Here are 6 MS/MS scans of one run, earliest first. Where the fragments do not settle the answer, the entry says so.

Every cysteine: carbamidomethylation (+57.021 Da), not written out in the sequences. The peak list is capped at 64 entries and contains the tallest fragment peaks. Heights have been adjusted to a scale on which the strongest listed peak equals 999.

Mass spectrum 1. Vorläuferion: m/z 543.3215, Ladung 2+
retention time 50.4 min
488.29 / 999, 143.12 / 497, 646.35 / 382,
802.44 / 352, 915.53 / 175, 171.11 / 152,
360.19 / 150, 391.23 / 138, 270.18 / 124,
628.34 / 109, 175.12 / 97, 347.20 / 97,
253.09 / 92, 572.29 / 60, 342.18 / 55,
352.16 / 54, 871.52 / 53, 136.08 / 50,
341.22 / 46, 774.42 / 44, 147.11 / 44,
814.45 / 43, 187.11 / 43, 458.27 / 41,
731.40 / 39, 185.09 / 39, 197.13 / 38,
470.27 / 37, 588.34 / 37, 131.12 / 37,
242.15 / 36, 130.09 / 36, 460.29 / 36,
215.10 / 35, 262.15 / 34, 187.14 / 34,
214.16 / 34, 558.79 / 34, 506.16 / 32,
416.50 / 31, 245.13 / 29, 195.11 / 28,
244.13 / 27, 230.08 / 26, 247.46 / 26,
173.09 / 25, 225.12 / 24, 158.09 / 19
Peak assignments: 147.11 y1, 391.23 y3, 488.29 y4, 646.35 y6, 802.44 y7, 915.53 y8, 458.27 y8²⁺, 171.11 b2, 130.09 y1-NH3, 470.27 y4-H2O, 628.34 y6-H2O, 143.12 a2, 195.11 PP internal, 245.13 PF internal, 270.18 LK[+27.9949] internal, 342.18 PPF internal
Ranked matches:
- AVLK[+27.9949]GTPPFK | 90%
Mods: formylation on K4; Error: +0.3 ppm; Matched intensity: 68%; Protein match: Titin (Ttn, A2ASS6); Protein positions: 6239-6248; Stretches of unproven order: A1-V2, G5-T6, P8-F9

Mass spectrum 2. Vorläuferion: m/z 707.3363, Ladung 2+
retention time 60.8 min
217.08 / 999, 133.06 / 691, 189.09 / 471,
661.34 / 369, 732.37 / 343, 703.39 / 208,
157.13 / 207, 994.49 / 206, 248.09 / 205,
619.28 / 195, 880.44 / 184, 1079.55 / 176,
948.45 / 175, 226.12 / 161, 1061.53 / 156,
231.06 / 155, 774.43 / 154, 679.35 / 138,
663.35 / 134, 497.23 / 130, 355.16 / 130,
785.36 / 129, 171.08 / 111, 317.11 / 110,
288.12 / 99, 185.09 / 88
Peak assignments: 133.06 y1, 248.09 y2, 217.08 b2, 288.12 b3, 619.28 b6, 732.37 b7, 1079.55 b10, 231.06 y2-NH3, 317.11 y3-H2O, 948.45 b9-H2O, 1061.53 b10-H2O, 189.09 a2, 679.35 PPHIFS internal
Ranked matches:
- SEAPPHIFSISDN | 99%
Mods: none; Error: +0.6 ppm; Matched intensity: 64%; Stretches of unproven order: S1-E2, P4-H6, F8-I10

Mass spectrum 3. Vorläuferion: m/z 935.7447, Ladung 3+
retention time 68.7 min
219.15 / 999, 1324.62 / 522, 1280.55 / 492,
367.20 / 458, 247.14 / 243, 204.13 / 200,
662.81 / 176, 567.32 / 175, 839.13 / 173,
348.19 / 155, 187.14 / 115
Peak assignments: 204.13 y2, 367.20 y3, 567.32 y5, 1324.62 y12, 662.81 y12²⁺, 247.14 b2, 348.19 b3, 219.15 a2
Ranked matches:
- FVTLDEDSHCYNPDDETSLSLYGK | 90%
Mods: only the fixed ones; Error: -0.0 ppm; Matched intensity: 79%; Protein match: Carnitine O-palmitoyltransferase 1, muscle isoform (Cpt1b, Q924X2); Protein positions: 418-441; Stretches of unproven order: F1-V2, L4-N12, P13-L19, S20-L21, G23-K24

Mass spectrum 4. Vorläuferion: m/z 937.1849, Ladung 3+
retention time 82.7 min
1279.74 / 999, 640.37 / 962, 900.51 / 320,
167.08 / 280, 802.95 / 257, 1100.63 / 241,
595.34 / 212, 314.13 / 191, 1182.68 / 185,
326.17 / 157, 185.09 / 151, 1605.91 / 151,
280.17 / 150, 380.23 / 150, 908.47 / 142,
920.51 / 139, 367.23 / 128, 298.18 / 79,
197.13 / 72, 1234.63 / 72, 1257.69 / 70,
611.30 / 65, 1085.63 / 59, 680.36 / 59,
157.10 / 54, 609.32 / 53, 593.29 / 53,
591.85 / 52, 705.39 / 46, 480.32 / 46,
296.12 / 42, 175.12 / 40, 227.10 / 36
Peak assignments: 175.12 y1, 900.51 y8, 1085.63 y10, 1182.68 y11, 591.85 y11²⁺, 1279.74 y12, 640.37 y12²⁺, 802.95 y15²⁺, 185.09 b2, 298.18 b3, 611.30 b6, 167.08 b2-H2O, 280.17 b3-H2O, 593.29 b6-H2O, 157.10 a2, 197.13 PV internal, 227.10 EP internal, 296.12 PSE-H2O internal, 314.13 PSE internal, 326.17 EPV internal, 367.23 PVVA internal, 380.23 PPGK internal, 480.32 PVVAL internal, 595.34 PVVALD internal, 609.32 PSEPVV internal
Ranked matches:
- PSLPSEPVVALDPIDPPGKPEVISVTR | 90%
Mods: none; Error: +2.0 ppm; Matched intensity: 84%; Protein match: Titin (Ttn, A2ASS6); Protein positions: 22050-22076; Stretches of unproven order: P1-S2, P4-E6, P7-D12, P13-D15, G18-K19, P20-T26

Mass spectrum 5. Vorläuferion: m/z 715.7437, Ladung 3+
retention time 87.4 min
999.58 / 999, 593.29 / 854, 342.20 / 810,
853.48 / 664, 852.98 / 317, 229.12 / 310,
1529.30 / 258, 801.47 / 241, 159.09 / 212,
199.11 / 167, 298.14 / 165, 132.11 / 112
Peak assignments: 801.47 y7, 999.58 y9, 852.98 y16²⁺, 229.12 b2, 342.20 b3, 199.11 PT internal, 298.14 PAE internal, 593.29 PPTPAE internal
Ranked matches:
- VELVPPTPAEIPTAIQSVK[+27.9949]K | 30%

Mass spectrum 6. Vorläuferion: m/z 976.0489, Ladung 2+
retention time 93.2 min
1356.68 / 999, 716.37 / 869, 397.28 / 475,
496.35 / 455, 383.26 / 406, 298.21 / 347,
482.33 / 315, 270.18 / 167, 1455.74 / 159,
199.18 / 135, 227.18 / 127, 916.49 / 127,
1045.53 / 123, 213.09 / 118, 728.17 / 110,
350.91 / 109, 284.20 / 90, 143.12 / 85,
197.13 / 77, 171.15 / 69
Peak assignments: 716.37 y6, 916.49 y8, 1045.53 y9, 1356.68 y12, 1455.74 y13, 227.18 b2, 298.21 b3, 397.28 b4, 496.35 b5, 199.18 a2, 197.13 VP internal, 213.09 PD internal, 270.18 AVV internal, 284.20 IAV internal, 383.26 IAVV internal
Ranked matches:
- LIAVVVPDVESLPSWAQK | 90%
Mods: none; Error: +0.3 ppm; Matched intensity: 87%; Protein match: Long-chain-fatty-acid--CoA ligase 1 (Acsl1, P41216); Protein positions: 598-615; Stretches of unproven order: P7-V9, S11-L12, P13-K18

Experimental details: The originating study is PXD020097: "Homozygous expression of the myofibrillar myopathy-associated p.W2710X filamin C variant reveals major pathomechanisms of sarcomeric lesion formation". This one is from Mus musculus. Experimental condition: material: soleus muscle fiber sarcoplasm, laser-microdissected; extract: tryptic digest. Proteins were cut into peptides with trypsin. Instrument | Q Exactive.